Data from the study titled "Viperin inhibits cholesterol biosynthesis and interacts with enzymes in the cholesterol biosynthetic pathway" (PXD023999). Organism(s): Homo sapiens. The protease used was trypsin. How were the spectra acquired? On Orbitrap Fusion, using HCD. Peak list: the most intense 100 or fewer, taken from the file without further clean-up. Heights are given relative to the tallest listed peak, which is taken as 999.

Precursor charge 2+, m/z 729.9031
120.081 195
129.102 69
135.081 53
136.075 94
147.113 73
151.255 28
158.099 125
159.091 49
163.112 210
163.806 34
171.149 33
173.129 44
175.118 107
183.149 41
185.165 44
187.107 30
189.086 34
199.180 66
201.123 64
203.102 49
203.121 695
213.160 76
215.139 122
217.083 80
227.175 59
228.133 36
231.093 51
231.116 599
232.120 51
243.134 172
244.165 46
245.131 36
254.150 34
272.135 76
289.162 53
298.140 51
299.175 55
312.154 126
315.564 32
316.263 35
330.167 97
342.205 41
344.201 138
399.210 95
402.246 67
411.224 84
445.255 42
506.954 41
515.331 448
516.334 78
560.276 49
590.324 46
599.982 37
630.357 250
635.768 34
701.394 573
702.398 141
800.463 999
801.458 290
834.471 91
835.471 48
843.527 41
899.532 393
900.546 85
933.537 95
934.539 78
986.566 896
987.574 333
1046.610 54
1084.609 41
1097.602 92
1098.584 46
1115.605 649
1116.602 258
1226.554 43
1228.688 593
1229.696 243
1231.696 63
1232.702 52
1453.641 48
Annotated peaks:
175.118: y1
289.162: y2
402.246: y3
515.331: y4
630.357: y5
701.394: y6
800.463: y7
899.532: y8
986.566: y9
1115.605: y10
1228.688: y11
231.116: b2
344.201: b3
560.276: b5
272.135: y2-NH3
1097.602: y10-H2O
1098.584: y10-NH3
203.121: a2
185.165: int(VL-CO)
187.107: int(SV)
189.086: int(ES-CO)
199.180: int(LL-CO)
213.160: int(VL)
215.139: int(LE-CO)
217.083: int(ES)
227.175: int(LL)
228.133: int(LN)
243.134: int(LE)
312.154: int(LES-H2O)
330.167: int(LES)
342.205: int(VLE)
232.120: b2 iso1
516.334: y4 iso1
702.398: y6 iso1
987.574: y9 iso1
1116.602: y10 iso1
1229.696: y11 iso1
Peptide candidates:
1. MVLESVVADLLNR (prob. 0.99)
Mods: none; Molecular formula: C63H111N17O20S; Monoisotopic mass: 1457.7912 Da; Mass error: +0.3 ppm; Bonds covered: 11 of 12; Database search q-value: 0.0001; Order taken from the database: M1-V2